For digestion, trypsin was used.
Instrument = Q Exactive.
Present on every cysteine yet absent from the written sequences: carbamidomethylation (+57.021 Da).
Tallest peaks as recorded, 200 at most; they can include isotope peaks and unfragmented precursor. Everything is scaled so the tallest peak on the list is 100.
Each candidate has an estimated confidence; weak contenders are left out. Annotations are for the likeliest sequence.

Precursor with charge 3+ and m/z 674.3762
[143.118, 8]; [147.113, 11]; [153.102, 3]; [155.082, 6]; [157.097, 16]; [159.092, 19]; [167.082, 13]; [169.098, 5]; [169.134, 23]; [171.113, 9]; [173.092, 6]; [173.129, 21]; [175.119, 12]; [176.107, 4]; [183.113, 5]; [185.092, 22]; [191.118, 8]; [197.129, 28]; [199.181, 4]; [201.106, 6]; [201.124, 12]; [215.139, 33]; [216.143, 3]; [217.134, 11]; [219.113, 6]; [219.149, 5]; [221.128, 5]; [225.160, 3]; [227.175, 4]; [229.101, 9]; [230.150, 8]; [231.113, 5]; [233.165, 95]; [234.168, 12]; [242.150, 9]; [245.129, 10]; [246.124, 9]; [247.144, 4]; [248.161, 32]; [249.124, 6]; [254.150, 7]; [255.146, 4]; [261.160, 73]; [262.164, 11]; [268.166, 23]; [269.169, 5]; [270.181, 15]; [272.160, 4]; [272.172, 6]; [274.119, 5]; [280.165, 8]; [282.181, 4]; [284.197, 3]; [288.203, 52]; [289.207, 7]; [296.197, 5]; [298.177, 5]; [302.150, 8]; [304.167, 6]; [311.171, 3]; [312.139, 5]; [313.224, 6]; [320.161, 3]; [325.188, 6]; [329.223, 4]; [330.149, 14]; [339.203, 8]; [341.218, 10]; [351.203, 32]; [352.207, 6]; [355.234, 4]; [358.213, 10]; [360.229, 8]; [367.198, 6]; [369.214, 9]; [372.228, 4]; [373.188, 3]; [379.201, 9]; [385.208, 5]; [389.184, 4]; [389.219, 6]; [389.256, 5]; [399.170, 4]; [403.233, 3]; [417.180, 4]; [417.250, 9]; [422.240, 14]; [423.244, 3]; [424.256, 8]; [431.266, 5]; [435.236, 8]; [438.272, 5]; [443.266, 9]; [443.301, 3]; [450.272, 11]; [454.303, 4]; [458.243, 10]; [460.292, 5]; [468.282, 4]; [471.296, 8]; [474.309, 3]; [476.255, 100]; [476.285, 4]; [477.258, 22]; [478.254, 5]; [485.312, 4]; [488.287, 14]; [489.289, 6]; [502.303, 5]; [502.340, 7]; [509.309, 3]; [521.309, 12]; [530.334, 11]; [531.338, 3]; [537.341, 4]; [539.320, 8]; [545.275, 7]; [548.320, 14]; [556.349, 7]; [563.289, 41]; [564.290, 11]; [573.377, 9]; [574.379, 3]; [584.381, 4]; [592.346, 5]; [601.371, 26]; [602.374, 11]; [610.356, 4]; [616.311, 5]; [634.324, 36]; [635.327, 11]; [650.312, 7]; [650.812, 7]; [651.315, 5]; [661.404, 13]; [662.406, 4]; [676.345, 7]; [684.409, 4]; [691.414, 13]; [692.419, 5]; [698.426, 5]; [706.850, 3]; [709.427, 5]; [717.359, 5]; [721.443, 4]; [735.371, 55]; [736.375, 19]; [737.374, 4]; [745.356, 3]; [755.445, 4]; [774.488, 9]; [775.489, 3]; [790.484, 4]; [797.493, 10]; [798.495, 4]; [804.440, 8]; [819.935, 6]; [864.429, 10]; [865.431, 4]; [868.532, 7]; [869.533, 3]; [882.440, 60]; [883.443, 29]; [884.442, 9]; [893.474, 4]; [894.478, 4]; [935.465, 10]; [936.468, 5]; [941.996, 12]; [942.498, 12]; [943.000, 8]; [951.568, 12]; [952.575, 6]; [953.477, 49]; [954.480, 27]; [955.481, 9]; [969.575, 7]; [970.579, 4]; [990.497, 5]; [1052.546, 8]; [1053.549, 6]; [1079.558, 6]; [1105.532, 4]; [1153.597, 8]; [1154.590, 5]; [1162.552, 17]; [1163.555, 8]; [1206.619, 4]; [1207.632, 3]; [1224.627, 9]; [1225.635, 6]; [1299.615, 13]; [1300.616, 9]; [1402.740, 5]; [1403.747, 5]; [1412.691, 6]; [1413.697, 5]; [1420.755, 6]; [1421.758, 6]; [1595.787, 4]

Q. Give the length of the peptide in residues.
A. The peptide is 20 residues long.

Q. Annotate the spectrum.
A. int(GL-28) 143.118, y1 147.113, int(AT-18) 155.082, int(VG) 157.097, int(SP-18) 167.082, int(AP) 169.098, int(PV-28) 169.134, int(GL) 171.113, int(AT) 173.092, int(TV-28) 173.129, int(TV-18) 183.113, int(SP) 185.092, int(AF-28) 191.118, int(PV) 197.129, int(PM-28) 201.106, int(TV) 201.124, int(AF) 219.113, int(FV-28) 219.149, int(FT-28) 221.128, int(PM) 229.101, y2-18 230.150, int(FT-18) 231.113, a2 233.165, a2+i 234.168, int(GLA) 242.150, int(FV) 247.144, y2 248.161, int(FT) 249.124, int(VAT-18) 254.150, b2 261.160, b2+i 262.164, int(APV) 268.166, int(APV)+i 269.169, int(VGL) 270.181, int(VAT) 272.160, int(LAP) 282.181, int(AFT-18) 302.150, int(FVG) 304.167, int(PMT-18) 312.139, int(AFT) 320.161, int(PMT) 330.149, int(GLAP) 339.203, int(VGLA) 341.218, b3 360.229, int(PVAT) 369.214, y3 379.201, a4 389.256, int(SPMT) 417.180, b4 417.250, y4-18 458.243, int(PVATV) 468.282, y4 476.255, y4+i 477.258, a5 502.340, b5 530.334, b5+i 531.338, int(PVATVA) 539.320, y5-18 545.275, y5 563.289, y5+i 564.290, a6 573.377, a6+i 574.379, b6 601.371, b6+i 602.374, y6-18 616.311, y6 634.324, y6+i 635.327, b7 698.426, y7-18 717.359, y7 735.371, y7+i 736.375, y7+2i 737.374, b8 797.493, b8+i 798.495, y8-18 864.429, y8-18+i 865.431, b9 868.532, b9+i 869.533, y8 882.440, y8+i 883.443, y8+2i 884.442, y9-18 935.465, y9-18+i 936.468, b10-18 951.568, b10-18+i 952.575, y9 953.477, y9+i 954.480, y9+2i 955.481, b10 969.575, b10+i 970.579, y10 1052.546, y10+i 1053.549, y11 1153.597, y12-18 1206.619, y12-18+i 1207.632, y12 1224.627, y12+i 1225.635, y14-18 1402.740, y14-18+i 1403.747, y14 1420.755, y14+i 1421.758

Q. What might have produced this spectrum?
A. LFVGLAPVATVAFTASPMTK - firm, 99%

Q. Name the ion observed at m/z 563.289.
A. The identity of the m/z 563.289 peak is y5: the last 5 residues (SPMTK), charge 1+.

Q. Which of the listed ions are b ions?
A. b2, b3, b4, b5, b6, b7, b8, b9 and b10.

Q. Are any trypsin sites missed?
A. No.